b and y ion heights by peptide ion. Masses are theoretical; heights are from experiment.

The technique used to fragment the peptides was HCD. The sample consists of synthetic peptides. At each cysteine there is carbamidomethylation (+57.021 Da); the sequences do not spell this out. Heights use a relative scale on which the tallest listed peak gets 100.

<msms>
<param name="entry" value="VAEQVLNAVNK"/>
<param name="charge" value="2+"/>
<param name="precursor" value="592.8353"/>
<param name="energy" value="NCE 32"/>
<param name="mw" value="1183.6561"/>
<mz>658.39 171.11 757.46 545.30 261.16 1014.56 885.52 431.26 428.21 147.11 1085.59 360.22 300.16 527.28 825.45 329.70 379.23 443.26 754.41</mz>
<RelativeIntensity>100 82 70 55 53 34 32 27 26 24 22 20 18 9 4 2 2 2 2</RelativeIntensity>
<assignment>"y6" "b2" "y7" "y5" "y2" "y9" "y8" "y4" "b4" "y1" "y10" "y3" "b3" "b5" "b8" "y6 2+" "y7 2+" "y8 2+" "b7"</assignment>
</msms>

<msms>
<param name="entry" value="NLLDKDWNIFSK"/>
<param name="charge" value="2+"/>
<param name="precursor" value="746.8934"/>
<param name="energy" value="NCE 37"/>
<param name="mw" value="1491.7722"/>
<mz>228.13 234.14 381.21 147.11 341.22 794.42 608.34 909.45 494.30 885.45 1152.57 999.49 699.37 1037.54 1265.65 519.27 456.25 576.79 630.32 633.33 1112.57 500.25 455.23 584.34 689.87</mz>
<RelativeIntensity>100 86 62 38 30 21 18 18 16 15 15 13 12 10 9 7 6 6 5 4 4 3 2 2 2</RelativeIntensity>
<assignment>"b2" "y2" "y3" "y1" "b3" "y6" "y5" "y7" "y4" "b7" "y9" "b8" "b6" "y8" "y10" "y8 2+" "b4" "y9 2+" "b10 2+" "y10 2+" "b9" "b8 2+" "y7 2+" "b5" "y11 2+"</assignment>
</msms>

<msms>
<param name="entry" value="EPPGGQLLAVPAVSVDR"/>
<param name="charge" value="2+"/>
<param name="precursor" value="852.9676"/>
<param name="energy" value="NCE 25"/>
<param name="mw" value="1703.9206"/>
<mz>743.40 913.51 842.47 1026.59 739.92 788.45 1139.68 476.25 1478.83 962.53 792.43 227.10 679.34 863.46 175.12 290.15 389.21 566.26 575.31 646.35 1267.74 1381.78 1324.76</mz>
<RelativeIntensity>100 44 30 29 28 17 14 13 9 8 6 4 4 4 3 2 2 2 2 2 2 2 1</RelativeIntensity>
<assignment>"y7" "y9" "y8" "y10" "y15 2+" "y16 2+" "y11" "y4" "y15" "b10" "b8" "b2" "b7" "b9" "y1" "y2" "y3" "b6" "y5" "y6" "y12" "y14" "y13"</assignment>
</msms>

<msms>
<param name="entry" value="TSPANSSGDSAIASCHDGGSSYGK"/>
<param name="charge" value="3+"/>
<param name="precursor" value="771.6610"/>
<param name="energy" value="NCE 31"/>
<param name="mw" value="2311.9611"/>
<mz>1225.49 878.37 978.90 921.88 1154.45 1014.42 834.85 655.30 204.13 770.33 613.25 907.39 748.83 1062.95 189.09 669.79 1338.57 367.20 1067.42 454.20 577.73 147.11 806.34 534.21 541.26 705.31 1409.61 357.18 1496.64 598.28 904.36 1055.42 286.14 1668.69 1611.67</mz>
<RelativeIntensity>100 80 80 73 70 64 61 59 54 54 45 45 41 37 36 30 29 27 27 23 23 21 18 12 12 12 12 11 9 7 7 7 5 5 4</RelativeIntensity>
<assignment>"y12" "y18 2+" "y20 2+" "y19 2+" "y11" "y21 2+" "y17 2+" "y7" "y2" "y8" "y12 2+" "y9" "y15 2+" "y22 2+" "b2" "y13 2+" "y13" "y3" "y10" "y9 2+" "y11 2+" "y1" "y16 2+" "y10 2+" "y5" "y14 2+" "y14" "b4" "y15" "y6" "b10" "b22 2+" "b3" "y17" "y16"</assignment>
</msms>

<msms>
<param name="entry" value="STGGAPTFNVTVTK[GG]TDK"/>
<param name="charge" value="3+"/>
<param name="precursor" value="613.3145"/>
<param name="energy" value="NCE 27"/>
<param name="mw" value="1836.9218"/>
<mz>732.89 906.49 825.43 706.37 189.09 805.44 1119.60 1005.56 768.41 374.17 605.33 833.38 363.19 1266.67 453.75 796.92 932.45 303.13 719.34 147.11 403.22 503.28 572.27 633.84 1367.72 262.14 1464.77 246.11 353.69 788.90 846.42 875.95 1033.49</mz>
<RelativeIntensity>100 77 41 40 31 31 18 17 13 11 10 10 9 7 5 5 5 4 4 3 3 3 3 3 3 2 2 1 1 1 1 1 1</RelativeIntensity>
<assignment>"y12 2+" "y7" "y15 2+" "y5" "b2" "y6" "y9" "y8" "y13 2+" "b5" "y4" "b9" "y3" "y10" "y7 2+" "y14 2+" "b10" "b4" "b8" "y1" "y6 2+" "y8 2+" "b7" "y10 2+" "y11" "y2" "y12" "b3" "y5 2+" "b15 2+" "b16 2+" "y16 2+" "b11"</assignment>
</msms>

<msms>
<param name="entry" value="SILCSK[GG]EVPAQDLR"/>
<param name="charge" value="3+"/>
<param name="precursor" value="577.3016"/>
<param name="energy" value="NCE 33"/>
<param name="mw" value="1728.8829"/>
<mz>699.38 288.20 350.19 201.12 602.33 531.29 798.45 175.12 927.49 932.45 314.21 803.41 1256.66 402.21 403.23 765.39 1031.52 474.24 628.83 1169.63</mz>
<RelativeIntensity>100 30 23 18 16 12 10 9 9 5 4 4 4 3 3 3 3 2 2 2</RelativeIntensity>
<assignment>"y6" "y2" "y6 2+" "b2" "y5" "y4" "y7" "y1" "y8" "b7" "b3" "b6" "y10" "b6 2+" "y3" "y12 2+" "b8" "b4" "y10 2+" "y9"</assignment>
</msms>

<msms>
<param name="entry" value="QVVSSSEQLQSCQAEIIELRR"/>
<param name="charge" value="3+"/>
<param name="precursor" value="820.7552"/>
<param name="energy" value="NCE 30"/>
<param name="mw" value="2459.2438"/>
<mz>1067.53 1117.07 228.13 980.50 1024.02 808.43 687.86 751.89 872.46 175.12 936.98 327.20 444.30 400.26 564.33 644.35 799.51 1166.60 222.66</mz>
<RelativeIntensity>100 95 46 44 41 36 31 31 28 23 23 15 13 5 5 5 5 5 3</RelativeIntensity>
<assignment>"y18 2+" "y19 2+" "b2" "y16 2+" "y17 2+" "y13 2+" "y11 2+" "y12 2+" "y14 2+" "y1" "y15 2+" "b3" "y3" "y6 2+" "y9 2+" "y10 2+" "y6" "y20 2+" "y3 2+"</assignment>
</msms>

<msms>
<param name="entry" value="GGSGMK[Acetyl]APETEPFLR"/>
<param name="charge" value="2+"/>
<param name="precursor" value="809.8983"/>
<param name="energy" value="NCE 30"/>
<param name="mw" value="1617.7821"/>
<mz>988.51 1059.55 532.32 1229.65 631.29 762.41 390.14 560.25 175.12 494.76 891.46 661.37 259.10 1360.69</mz>
<RelativeIntensity>100 42 15 14 6 6 5 5 3 3 3 2 1 1</RelativeIntensity>
<assignment>"y8" "y9" "y4" "y10" "b7" "y6" "b5" "b6" "y1" "y8 2+" "y7" "y5" "b4" "y11"</assignment>
</msms>

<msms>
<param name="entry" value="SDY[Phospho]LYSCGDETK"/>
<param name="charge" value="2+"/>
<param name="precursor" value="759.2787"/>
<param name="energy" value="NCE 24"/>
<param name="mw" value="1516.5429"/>
<mz>796.31 959.38 446.10 559.18 1072.46 722.24 709.28 549.25 1315.49 248.16 715.76 203.07 658.25 147.11 377.20 969.31 1270.40 809.28</mz>
<RelativeIntensity>100 77 61 44 38 30 29 18 13 8 8 7 6 3 3 3 3 2</RelativeIntensity>
<assignment>"y7" "y8" "b3" "b4" "y9" "b5" "y6" "y5" "y10" "y2" "y11 2+" "b2" "y10 2+" "y1" "y3" "b7" "b10" "b6"</assignment>
</msms>

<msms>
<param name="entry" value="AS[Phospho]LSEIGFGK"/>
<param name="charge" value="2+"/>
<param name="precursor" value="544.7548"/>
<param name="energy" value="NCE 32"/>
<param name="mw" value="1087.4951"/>
<mz>737.38 408.22 521.31 650.35 204.13 351.20 147.11 850.47 239.04 369.20</mz>
<RelativeIntensity>100 47 35 24 19 12 9 9 5 2</RelativeIntensity>
<assignment>"y7" "y4" "y5" "y6" "y2" "y3" "y1" "y8" "b2" "y7 2+"</assignment>
</msms>